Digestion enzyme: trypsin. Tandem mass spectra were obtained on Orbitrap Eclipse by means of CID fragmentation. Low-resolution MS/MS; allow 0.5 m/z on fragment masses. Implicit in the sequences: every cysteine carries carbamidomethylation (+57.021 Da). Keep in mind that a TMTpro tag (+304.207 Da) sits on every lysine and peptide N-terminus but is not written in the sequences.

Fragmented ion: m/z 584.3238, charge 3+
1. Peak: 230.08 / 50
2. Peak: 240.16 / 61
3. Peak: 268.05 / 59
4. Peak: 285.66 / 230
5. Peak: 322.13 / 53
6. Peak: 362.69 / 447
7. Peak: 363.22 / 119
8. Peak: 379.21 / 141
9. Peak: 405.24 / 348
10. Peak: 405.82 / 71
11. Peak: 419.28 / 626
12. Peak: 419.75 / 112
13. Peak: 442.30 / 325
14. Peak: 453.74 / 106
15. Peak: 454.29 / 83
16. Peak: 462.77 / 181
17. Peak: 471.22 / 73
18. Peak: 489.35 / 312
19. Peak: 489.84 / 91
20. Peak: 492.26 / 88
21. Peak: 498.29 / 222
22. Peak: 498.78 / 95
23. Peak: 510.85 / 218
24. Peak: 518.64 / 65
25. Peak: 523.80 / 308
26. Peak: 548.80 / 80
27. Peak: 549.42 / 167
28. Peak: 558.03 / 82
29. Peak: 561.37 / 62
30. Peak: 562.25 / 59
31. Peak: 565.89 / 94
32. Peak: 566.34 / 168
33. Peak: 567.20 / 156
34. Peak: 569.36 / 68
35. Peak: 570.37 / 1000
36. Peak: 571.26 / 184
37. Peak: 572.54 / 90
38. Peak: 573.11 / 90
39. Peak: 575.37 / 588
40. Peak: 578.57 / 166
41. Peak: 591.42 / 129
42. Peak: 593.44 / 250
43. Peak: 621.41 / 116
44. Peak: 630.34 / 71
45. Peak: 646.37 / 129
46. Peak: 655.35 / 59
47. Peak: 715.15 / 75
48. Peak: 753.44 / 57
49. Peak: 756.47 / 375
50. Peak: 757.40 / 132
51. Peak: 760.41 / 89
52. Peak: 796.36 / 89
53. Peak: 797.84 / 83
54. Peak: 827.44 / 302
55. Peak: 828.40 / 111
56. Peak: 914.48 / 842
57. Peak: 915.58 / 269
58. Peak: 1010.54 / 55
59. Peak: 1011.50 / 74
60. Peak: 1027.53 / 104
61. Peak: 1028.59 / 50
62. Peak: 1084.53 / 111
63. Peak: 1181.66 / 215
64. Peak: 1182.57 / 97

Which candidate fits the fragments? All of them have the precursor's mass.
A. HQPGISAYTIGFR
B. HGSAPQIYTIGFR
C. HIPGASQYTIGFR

It is A, HQPGISAYTIGFR.

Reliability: firm, 99%
Ions assigned:
m/z 322.13: y2
m/z 379.21: y3
m/z 492.26: y4
m/z 593.44: y5
m/z 756.47: y6
m/z 827.44: y7
m/z 914.48: y8
m/z 1027.53: y9
m/z 1084.53: y10
m/z 1181.66: y11
m/z 591.42: y11²⁺
m/z 655.35: y12²⁺
m/z 442.30: b1
m/z 570.37: b2
m/z 285.66: b2²⁺
m/z 362.69: b4²⁺
m/z 419.28: b5²⁺
m/z 462.77: b6²⁺
m/z 498.29: b7²⁺
m/z 630.34: b9²⁺
m/z 575.37: y5-H2O
m/z 405.24: y7-H2O²⁺
m/z 1010.54: y9-NH3
m/z 646.37: y12-H2O²⁺
m/z 453.74: b6-H2O²⁺
m/z 489.35: b7-H2O²⁺
m/z 621.41: b9-H2O²⁺
m/z 578.57: prec-H2O³⁺
m/z 571.26: b2 13C
m/z 757.40: y6 13C
m/z 828.40: y7 13C
m/z 915.58: y8 13C
m/z 1028.59: y9 13C
m/z 1182.57: y11 13C